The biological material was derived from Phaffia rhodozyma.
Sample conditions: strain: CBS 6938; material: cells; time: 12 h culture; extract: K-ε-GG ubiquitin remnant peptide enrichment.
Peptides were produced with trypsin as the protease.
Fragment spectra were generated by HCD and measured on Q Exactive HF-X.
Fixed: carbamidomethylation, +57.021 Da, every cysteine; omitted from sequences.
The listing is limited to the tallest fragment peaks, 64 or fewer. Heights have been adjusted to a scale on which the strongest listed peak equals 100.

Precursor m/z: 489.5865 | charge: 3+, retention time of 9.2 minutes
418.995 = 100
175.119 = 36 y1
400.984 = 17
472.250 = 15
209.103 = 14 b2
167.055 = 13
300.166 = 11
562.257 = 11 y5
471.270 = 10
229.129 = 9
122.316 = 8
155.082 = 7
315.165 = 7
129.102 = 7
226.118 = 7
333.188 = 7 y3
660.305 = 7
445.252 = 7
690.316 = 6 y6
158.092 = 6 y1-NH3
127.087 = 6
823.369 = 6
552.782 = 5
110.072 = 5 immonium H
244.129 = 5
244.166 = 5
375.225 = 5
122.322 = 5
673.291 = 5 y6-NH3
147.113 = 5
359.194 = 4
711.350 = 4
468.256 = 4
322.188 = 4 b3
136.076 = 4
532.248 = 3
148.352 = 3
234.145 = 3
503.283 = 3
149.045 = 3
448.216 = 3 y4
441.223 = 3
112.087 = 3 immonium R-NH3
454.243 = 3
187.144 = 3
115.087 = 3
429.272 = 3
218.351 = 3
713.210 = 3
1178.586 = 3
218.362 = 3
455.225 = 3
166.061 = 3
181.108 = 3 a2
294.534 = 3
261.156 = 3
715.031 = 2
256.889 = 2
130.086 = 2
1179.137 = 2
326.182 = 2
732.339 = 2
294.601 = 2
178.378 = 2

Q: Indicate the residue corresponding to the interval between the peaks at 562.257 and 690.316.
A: The residue mass of glutamine (Q) is 128.059, which matches the gap of 128.059.

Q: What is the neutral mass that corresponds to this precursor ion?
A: Computed: 1465.738 Da. Method: (m/z − 1.00728) × 3.

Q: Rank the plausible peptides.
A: AHIK[GG]NVQNDTGR
How sure: 99%

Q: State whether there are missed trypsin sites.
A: None were missed.